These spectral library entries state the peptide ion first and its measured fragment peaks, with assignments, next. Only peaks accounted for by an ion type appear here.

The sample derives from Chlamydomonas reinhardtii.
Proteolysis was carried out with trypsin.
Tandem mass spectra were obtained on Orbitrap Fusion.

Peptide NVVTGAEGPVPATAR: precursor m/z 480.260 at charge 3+
175.119 : 10.6 <y1>
186.124 : 33.8 <a2>
214.118 : 15.7 <b2>
258.150 : 29.2 <y5(2+)>
270.145 : 6.1 <internal PAT>
359.156 : 6.3 <internal TGAE>
418.240 : 13.0 <y4>
515.293 : 100.0 <y5>
542.294 : 7.6 <b6>
711.414 : 16.9 <y7>
728.358 : 10.9 <b8>
768.437 : 9.8 <y8>
897.477 : 7.8 <y9>
Match confidence: 99%

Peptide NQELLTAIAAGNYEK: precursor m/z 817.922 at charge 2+
226.081 : 42.0 <b2-NH3>
243.109 : 87.7 <b2>
258.145 : 6.8 <y2-H2O>
355.125 : 25.2 <b3-NH3>
372.150 : 100.0 <b3>
439.219 : 7.0 <y3>
468.213 : 7.1 <b4-NH3>
485.236 : 26.9 <b4>
553.258 : 9.6 <y4>
610.280 : 39.9 <y5>
681.324 : 34.5 <y6>
752.354 : 48.8 <y7>
865.442 : 34.6 <y8>
936.477 : 35.8 <y9>
1037.528 : 82.6 <y10>
1150.603 : 47.8 <y11>
1263.678 : 11.3 <y12>
Match confidence: 99%

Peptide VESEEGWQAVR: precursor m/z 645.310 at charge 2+
175.119 : 18.9 <y1>
189.087 : 7.4 <internal ES-CO>
201.123 : 57.5 <a2>
217.082 : 10.0 <internal ES>
229.118 : 45.2 <b2>
274.187 : 9.9 <y2>
316.150 : 11.0 <b3>
345.224 : 12.7 <y3>
346.124 : 6.3 <internal ESE>
403.144 : 5.9 <internal SEEG>
473.283 : 12.8 <y4>
659.362 : 17.3 <y5>
716.384 : 63.1 <y6>
845.426 : 40.5 <y7>
974.468 : 14.9 <y8>
1061.501 : 100.0 <y9>
1190.542 : 10.1 <y10>
Match confidence: 99%

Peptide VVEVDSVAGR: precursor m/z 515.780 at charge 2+
171.149 : 65.2 <a2>
175.119 : 8.5 <y1>
199.144 : 33.4 <b2>
303.177 : 11.9 <y3>
328.186 : 14.9 <b3>
489.277 : 18.0 <y5>
604.304 : 27.0 <y6>
703.373 : 35.5 <y7>
814.405 : 16.4 <y8-H2O>
832.415 : 100.0 <y8>
931.485 : 6.3 <y9>
Match confidence: 99%